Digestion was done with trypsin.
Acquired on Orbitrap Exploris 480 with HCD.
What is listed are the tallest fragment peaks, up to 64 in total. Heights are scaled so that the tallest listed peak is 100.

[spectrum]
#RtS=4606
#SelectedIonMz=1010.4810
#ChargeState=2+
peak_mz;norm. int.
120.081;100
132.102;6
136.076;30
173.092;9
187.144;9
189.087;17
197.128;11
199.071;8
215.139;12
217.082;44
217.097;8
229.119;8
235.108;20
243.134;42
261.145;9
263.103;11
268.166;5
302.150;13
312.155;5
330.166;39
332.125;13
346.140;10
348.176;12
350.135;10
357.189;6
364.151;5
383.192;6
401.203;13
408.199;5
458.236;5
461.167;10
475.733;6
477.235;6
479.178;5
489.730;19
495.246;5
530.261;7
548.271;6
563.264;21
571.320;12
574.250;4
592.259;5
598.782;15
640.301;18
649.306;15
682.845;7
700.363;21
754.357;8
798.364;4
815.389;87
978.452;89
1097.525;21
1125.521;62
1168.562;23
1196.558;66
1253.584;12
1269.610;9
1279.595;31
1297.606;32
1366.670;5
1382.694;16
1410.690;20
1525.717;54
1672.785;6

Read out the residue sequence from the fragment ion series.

From precursor m/z 1010.4810 and charge 2+, the neutral mass comes to 2018.947 Da.

y ladder, read from the C-terminal end, beginning with water plus a proton (19.018):
y1 132.102: +113.084 = L/I
y2 261.145: +129.043 = E
y3 348.176: +87.031 = S
y4 495.246: +147.070 = F
What is left from the last y ion to MH+: 1524.71 = a gap that this step does not resolve

b series | from N-terminus | start H+ (1.007):
b(n) 357.189: +356.182 = a gap that this step does not resolve
b(n) 458.236: +101.047 = T
b(n) 571.320: +113.084 = L/I
b(n) 700.363: +129.043 = E
b(n) 815.389: +115.026 = D
b(n) 978.452: +163.063 = Y
b(n) 1125.521: +147.069 = F
b(n) 1196.558: +71.037 = A
b(n) 1297.606: +101.048 = T
b(n) 1410.690: +113.084 = L/I
b(n) 1525.717: +115.027 = D
b(n) 1672.785: +147.068 = F
Between the last b ion and the whole peptide (MH+ - H2O): 329.16 = a gap that this step does not resolve

What the steps support is [gap 356.182]TLEDYFATLDFSEL; they leave the rest open. Any L could be I.

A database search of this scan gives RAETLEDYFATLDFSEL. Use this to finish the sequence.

356.182 Da is RAE, whose residues add up to 356.181.
Calculated mass 2018.947 Da; observed 2018.947 Da.

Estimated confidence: confident
Assignments: 120.081 [immonium F] | 132.102 [y1] | 136.076 [immonium Y] | 173.092 [int(AT)] | 187.144 [int(TL-CO)] | 189.087 [int(SE-CO)] | 197.128 [int(TL-H2O)] | 199.071 [int(SE-H2O)] | 215.139 [int(TL)] | 217.082 [int(SE)] | 217.097 [int(FS-H2O)] | 229.119 [int(LD)] | 235.108 [int(FS)] | 243.134 [y2-H2O] | 261.145 [y2] | 263.103 [int(DF)] | 330.166 [y3-H2O] | 332.125 [int(DFS-H2O)] | 346.140 [int(FSE-H2O)] | 348.176 [y3] | 350.135 [int(DFS)] | 357.189 [b3] | 364.151 [int(FSE)] | 401.203 [int(ATLD)] | 458.236 [b4] | 477.235 [y4-H2O] | 479.178 [int(DFSE)] | 489.730 [b8^2] | 495.246 [y4] | 563.264 [b9^2] | 571.320 [b5] | 592.259 [y5-H2O] | 598.782 [b10^2] | 640.301 [b11-H2O^2] | 649.306 [b11^2] | 700.363 [b6] | 754.357 [b13-H2O^2] | 798.364 [b7-NH3] | 815.389 [b7] | 978.452 [b8] | 1097.525 [a9] | 1125.521 [b9] | 1168.562 [a10] | 1196.558 [b10] | 1269.610 [a11] | 1279.595 [b11-H2O] | 1297.606 [b11] | 1382.694 [a12] | 1410.690 [b12] | 1525.717 [b13] | 1672.785 [b14]